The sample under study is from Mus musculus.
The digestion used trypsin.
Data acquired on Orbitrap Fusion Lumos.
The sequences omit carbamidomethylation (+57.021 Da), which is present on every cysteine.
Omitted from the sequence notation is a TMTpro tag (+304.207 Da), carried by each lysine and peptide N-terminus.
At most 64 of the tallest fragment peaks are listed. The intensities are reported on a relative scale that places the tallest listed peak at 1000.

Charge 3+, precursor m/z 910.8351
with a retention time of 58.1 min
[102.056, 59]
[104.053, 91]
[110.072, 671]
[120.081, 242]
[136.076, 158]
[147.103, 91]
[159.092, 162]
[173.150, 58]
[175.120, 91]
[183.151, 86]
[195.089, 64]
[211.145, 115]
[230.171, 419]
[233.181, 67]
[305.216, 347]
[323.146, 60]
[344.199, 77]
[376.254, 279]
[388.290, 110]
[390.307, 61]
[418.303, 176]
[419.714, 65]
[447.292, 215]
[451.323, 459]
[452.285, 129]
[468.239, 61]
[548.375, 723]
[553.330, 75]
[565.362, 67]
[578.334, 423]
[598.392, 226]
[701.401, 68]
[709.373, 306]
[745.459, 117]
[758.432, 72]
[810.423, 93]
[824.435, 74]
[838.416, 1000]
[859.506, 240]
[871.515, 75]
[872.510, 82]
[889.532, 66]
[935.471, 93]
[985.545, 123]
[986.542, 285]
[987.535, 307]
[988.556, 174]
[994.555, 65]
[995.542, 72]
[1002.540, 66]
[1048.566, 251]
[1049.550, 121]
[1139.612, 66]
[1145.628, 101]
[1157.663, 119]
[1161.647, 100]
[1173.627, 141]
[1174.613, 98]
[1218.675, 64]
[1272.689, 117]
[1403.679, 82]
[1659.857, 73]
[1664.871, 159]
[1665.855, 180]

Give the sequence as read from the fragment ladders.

The precursor sits at m/z 910.8351 with charge 3+, so the neutral mass is 2729.483 Da.

Series: y; read from: C-terminus; start: water plus a proton (19.018):
y1 451.323: +432.305 = K(+304.21)
y2 598.392: +147.069 = F
y3 745.459: +147.067 = F
y4 859.506: +114.047 = N
y 1157.663: +298.157 = a gap, left open
Delta mass, final y ion to intact peptide (MH+): 1572.83 = a gap, left open

b ions: N-terminus first, starting mass one proton (1.007):
b1 376.254: +375.247 = A with the terminal +304.21
b2 447.292: +71.038 = A
b3 578.334: +131.042 = M
b4 709.373: +131.039 = M
b5 838.416: +129.043 = E
b6 935.471: +97.055 = P
b7 1048.566: +113.095 = L/I
b8 1161.647: +113.081 = L/I
b9 1218.675: +57.028 = G

Given the precursor mass, the b ion at 1218.675 and the y ion at 1157.663 break bonds that are 355.16 apart: a gap, left open

Putting the steps together: AAMMEPLLG(355.16 Da)(298.157 Da)NFFK. This is not a full sequence. Mass does not tell L from I, so L stands for either.

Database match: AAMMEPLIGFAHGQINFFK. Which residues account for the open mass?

The gap of 355.16 is FAH, calculated 355.164.
The gap of 298.157 is GQI, calculated 298.164.
Peptide mass: 2729.468 Da (calculated).

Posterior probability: 0.99
Labelled peaks: [(451.323, "y1"), (598.392, "y2"), (745.459, "y3"), (859.506, "y4"), (1157.663, "y7"), (376.254, "b1"), (447.292, "b2"), (578.334, "b3"), (709.373, "b4"), (838.416, "b5"), (935.471, "b6"), (1048.566, "b7"), (1161.647, "b8"), (1218.675, "b9"), (810.423, "a5"), (183.151, "int. PL-CO"), (195.089, "int. HG"), (211.145, "int. PL"), (323.146, "int. HGQ"), (102.056, "imm(E)"), (104.053, "imm(M)"), (110.072, "imm(H)"), (120.081, "imm(F)"), (305.216, "whole tag")]